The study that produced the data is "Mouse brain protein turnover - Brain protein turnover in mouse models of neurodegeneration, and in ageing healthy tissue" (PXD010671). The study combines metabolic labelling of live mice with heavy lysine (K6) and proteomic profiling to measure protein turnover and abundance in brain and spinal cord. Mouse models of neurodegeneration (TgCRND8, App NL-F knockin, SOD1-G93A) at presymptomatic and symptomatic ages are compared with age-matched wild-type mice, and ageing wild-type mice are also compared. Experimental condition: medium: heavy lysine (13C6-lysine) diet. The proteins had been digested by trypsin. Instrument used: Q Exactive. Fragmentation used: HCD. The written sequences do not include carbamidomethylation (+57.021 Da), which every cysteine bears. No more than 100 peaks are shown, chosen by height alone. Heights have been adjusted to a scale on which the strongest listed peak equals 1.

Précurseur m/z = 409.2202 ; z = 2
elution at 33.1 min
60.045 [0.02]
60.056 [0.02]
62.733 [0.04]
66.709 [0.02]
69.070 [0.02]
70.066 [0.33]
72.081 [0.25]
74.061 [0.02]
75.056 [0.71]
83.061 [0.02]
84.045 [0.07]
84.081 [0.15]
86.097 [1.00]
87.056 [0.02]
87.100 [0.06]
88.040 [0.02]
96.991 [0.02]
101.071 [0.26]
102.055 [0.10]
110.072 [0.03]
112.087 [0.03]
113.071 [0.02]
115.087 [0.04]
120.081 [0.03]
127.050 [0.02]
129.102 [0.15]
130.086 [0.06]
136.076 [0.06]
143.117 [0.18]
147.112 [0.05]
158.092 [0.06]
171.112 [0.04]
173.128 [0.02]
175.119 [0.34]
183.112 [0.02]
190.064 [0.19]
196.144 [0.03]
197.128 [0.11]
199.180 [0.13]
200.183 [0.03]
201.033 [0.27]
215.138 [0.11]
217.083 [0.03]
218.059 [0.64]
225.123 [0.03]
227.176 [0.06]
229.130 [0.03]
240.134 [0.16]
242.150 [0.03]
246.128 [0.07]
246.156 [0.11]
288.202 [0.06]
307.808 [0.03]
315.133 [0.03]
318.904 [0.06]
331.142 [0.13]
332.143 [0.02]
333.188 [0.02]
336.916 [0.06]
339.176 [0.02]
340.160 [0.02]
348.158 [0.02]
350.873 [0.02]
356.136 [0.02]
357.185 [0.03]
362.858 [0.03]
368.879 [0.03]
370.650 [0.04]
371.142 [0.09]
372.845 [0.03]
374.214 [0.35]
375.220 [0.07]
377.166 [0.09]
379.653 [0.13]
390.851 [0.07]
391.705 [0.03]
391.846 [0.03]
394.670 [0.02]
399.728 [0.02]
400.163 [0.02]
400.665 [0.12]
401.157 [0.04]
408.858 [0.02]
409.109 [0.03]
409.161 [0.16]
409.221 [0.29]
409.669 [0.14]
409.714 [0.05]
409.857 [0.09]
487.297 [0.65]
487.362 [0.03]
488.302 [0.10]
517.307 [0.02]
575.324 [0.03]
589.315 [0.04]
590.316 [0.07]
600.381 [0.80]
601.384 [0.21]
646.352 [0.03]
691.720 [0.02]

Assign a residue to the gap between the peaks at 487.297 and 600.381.
The separation is 113.084, consistent with leucine or isoleucine (L/I) at residue mass 113.084.

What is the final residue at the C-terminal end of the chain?
Arginine (R).

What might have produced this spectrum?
{"GCLIQAR": "98%"}

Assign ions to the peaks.
| m/z | ion |
|---|---|
| 175.119 | y1 +R |
| 246.156 | y2 +A |
| 374.214 | y3 +Q |
| 487.297 | y4 +I |
| 600.381 | y5 +L |
| 218.059 | b2 +GC |
| 331.142 | b3 +L |
| 158.092 | y1-NH3 |
| 229.130 | y2-NH3 |
| 357.185 | y3-NH3 |
| 190.064 | a2 |
| 409.221 | p++ |
| 199.180 | internal LI-CO |
| 227.176 | internal LI |
| 242.150 | internal IQ |
| 84.045 | immonium Q-NH3 |
| 86.097 | immonium L/I |
| 101.071 | immonium Q |
| 112.087 | immonium R-NH3 |
| 87.100 | immonium L/I 13C |
| 200.183 | internal LI-CO 13C |
| 332.143 | b3 13C |
| 375.220 | y3 13C |
| 488.302 | y4 13C |
| 601.384 | y5 13C |